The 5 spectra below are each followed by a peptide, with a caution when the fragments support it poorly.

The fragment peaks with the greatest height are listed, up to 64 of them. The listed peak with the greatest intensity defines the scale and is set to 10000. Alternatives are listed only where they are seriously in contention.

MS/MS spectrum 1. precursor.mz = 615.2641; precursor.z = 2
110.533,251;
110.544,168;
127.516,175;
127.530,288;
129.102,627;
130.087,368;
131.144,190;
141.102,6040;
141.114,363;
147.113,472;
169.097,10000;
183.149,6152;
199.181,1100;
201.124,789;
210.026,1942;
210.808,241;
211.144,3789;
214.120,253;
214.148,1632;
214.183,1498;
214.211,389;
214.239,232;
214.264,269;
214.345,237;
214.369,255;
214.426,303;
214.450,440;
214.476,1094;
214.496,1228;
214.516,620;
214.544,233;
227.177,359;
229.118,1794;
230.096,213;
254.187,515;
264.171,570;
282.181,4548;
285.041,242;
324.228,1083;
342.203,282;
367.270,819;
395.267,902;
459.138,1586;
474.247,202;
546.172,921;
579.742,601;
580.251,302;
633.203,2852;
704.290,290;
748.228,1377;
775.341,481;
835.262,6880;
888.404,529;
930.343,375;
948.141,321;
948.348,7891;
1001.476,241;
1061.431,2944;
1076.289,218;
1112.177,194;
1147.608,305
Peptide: unassigned

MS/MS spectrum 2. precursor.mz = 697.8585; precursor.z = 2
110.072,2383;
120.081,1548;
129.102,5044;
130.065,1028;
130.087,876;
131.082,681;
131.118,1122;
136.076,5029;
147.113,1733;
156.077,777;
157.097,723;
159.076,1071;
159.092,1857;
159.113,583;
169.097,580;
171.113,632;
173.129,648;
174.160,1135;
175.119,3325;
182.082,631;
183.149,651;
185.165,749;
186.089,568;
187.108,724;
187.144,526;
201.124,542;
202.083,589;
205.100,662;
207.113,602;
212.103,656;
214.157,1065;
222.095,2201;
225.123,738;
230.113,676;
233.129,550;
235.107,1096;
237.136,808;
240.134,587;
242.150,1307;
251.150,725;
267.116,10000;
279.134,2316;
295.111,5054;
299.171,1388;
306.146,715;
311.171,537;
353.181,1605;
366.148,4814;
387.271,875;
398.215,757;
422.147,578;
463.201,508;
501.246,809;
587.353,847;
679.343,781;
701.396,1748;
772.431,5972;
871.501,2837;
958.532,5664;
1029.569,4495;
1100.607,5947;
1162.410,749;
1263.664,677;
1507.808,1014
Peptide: not identified

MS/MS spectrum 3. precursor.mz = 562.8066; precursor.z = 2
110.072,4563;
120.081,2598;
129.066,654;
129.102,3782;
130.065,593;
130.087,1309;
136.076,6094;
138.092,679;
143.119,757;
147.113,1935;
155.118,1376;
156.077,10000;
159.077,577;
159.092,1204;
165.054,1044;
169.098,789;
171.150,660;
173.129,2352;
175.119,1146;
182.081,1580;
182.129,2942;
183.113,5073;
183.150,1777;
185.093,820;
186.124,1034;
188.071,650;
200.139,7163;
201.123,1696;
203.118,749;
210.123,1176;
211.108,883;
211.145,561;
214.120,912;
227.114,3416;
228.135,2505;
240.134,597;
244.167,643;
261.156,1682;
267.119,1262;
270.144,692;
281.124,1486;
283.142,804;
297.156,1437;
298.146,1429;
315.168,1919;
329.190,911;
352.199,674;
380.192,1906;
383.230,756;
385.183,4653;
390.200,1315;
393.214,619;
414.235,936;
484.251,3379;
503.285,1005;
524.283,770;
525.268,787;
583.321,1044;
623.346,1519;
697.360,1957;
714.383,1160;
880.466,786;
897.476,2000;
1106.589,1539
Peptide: unknown

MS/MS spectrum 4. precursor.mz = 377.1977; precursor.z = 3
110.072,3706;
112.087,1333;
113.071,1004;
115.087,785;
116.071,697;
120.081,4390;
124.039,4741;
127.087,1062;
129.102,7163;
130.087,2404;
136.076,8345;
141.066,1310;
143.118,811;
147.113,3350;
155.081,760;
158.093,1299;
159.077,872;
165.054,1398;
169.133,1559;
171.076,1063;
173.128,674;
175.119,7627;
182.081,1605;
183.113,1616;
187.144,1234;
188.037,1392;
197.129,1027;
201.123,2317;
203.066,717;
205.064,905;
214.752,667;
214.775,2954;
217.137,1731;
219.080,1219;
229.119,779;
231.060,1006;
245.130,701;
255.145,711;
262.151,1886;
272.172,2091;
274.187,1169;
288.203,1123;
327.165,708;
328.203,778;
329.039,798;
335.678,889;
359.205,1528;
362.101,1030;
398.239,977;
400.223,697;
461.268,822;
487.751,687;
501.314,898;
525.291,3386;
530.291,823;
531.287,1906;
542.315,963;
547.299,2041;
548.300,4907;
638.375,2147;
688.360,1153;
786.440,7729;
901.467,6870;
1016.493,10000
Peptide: LDDMINRPR
Confidence in the match: 0.98
Monoisotopic mass: 1128.5710 Da | Cleavages seen: 7 of 8 | Protein match: Ubiquitin carboxyl-terminal hydrolase 9X (Usp9x, P70398) | Protein positions: 75-83 | Species: Mus musculus | Order taken from the database: N6-R7
Assigned peaks:
110.072,3706 [unassigned];
112.087,1333 [immonium R-NH3];
113.071,1004 [unassigned];
115.087,785 [unassigned];
116.071,697 [unassigned];
120.081,4390 [unassigned];
124.039,4741 [unassigned];
127.087,1062 [unassigned];
129.102,7163 [unassigned];
130.087,2404 [unassigned];
136.076,8345 [unassigned];
141.066,1310 [unassigned];
143.118,811 [unassigned];
147.113,3350 [unassigned];
155.081,760 [unassigned];
158.093,1299 [y1-NH3];
159.077,872 [unassigned];
165.054,1398 [unassigned];
169.133,1559 [unassigned];
171.076,1063 [unassigned];
173.128,674 [unassigned];
175.119,7627 [y1];
182.081,1605 [unassigned];
183.113,1616 [unassigned];
187.144,1234 [unassigned];
188.037,1392 [unassigned];
197.129,1027 [unassigned];
201.123,2317 [a2];
203.066,717 [unassigned];
205.064,905 [unassigned];
214.752,667 [unassigned];
214.775,2954 [unassigned];
217.137,1731 [unassigned];
219.080,1219 [unassigned];
229.119,779 [b2];
231.060,1006 [unassigned];
245.130,701 [unassigned];
255.145,711 [y2-NH3];
262.151,1886 [unassigned];
272.172,2091 [y2];
274.187,1169 [unassigned];
288.203,1123 [unassigned];
327.165,708 [unassigned];
328.203,778 [y5++];
329.039,798 [unassigned];
335.678,889 [unassigned];
359.205,1528 [unassigned];
362.101,1030 [int DDM];
398.239,977 [unassigned];
400.223,697 [unassigned];
461.268,822 [unassigned];
487.751,687 [unassigned];
501.314,898 [unassigned];
525.291,3386 [y4-NH3];
530.291,823 [unassigned];
531.287,1906 [unassigned];
542.315,963 [y4];
547.299,2041 [unassigned];
548.300,4907 [unassigned];
638.375,2147 [y5-NH3];
688.360,1153 [unassigned];
786.440,7729 [y6];
901.467,6870 [y7];
1016.493,10000 [y8]

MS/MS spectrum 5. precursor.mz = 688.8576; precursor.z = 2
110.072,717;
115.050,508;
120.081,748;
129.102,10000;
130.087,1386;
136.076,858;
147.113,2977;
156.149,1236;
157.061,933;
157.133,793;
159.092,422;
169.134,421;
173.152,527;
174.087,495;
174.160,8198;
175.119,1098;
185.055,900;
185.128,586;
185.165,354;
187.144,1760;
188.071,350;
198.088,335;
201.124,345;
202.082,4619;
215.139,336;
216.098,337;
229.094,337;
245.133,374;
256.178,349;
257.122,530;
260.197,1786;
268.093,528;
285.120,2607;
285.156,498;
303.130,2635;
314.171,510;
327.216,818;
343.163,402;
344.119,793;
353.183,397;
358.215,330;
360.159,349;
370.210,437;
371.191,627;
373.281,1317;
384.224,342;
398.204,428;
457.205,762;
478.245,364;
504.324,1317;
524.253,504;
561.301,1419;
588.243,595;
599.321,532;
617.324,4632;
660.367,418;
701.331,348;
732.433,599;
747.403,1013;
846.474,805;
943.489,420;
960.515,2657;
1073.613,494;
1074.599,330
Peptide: not identified

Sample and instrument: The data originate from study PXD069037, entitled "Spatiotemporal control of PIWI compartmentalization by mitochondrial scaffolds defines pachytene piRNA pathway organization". The sample under study is from Mus musculus. Digestion was done with trypsin. These spectra were measured on Q Exactive. These are deconvoluted peaks, so an ion of higher charge, the precursor included, can appear at its 1+ m/z.